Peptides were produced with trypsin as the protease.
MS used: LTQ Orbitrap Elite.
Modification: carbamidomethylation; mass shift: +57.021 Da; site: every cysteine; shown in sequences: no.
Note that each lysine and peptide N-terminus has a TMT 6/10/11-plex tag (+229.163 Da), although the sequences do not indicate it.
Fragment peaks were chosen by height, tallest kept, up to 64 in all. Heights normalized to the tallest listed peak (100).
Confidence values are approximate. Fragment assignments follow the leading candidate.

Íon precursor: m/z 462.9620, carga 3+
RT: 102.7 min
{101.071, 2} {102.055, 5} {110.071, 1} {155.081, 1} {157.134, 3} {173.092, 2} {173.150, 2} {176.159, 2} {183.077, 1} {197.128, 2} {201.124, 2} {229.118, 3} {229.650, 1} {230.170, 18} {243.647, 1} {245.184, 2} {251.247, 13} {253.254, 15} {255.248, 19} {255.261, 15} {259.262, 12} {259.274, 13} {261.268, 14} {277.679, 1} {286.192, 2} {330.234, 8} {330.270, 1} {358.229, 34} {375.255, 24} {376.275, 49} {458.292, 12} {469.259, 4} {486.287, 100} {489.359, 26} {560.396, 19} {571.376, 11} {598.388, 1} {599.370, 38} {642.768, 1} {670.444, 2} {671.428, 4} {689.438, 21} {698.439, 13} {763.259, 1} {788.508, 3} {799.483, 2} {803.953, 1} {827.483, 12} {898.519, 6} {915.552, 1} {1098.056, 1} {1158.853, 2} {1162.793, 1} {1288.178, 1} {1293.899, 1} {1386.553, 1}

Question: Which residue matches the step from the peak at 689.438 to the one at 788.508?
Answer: Subtraction gives 99.070, which matches the residue mass of valine (V) (99.068).

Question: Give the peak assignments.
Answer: y1 = 376.275 | y2 = 489.359 | y2++ = 245.184 | y3 = 560.396 | y4 = 689.438 | y5 = 788.508 | b1 = 358.229 | b2 = 486.287 | b3 = 599.370 | b4 = 698.439 | b5 = 827.483 | b6 = 898.519 | y4-H2O = 671.428 | b2-NH3 = 469.259 | a1 = 330.234 | a2 = 458.292 | a3 = 571.376 | a4 = 670.444 | a5 = 799.483 | int. VE-CO = 201.124 | int. VE = 229.118 | Q immonium = 101.071 | E immonium = 102.055 | cleaved tag = 230.170

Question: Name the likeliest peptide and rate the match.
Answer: QQIVEAIK [very high]

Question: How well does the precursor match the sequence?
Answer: The theoretical value, m/z 462.9622, yields a relative error of -0.4 ppm.

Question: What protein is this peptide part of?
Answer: Vitellogenin (MGAL_10B083961, A0A8B6F3S5), residues 1562 to 1569.

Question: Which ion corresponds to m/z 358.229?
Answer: Assignment for m/z 358.229: b1, i.e. the first residue (Q), charge 1+.

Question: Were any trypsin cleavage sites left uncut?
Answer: No missed sites.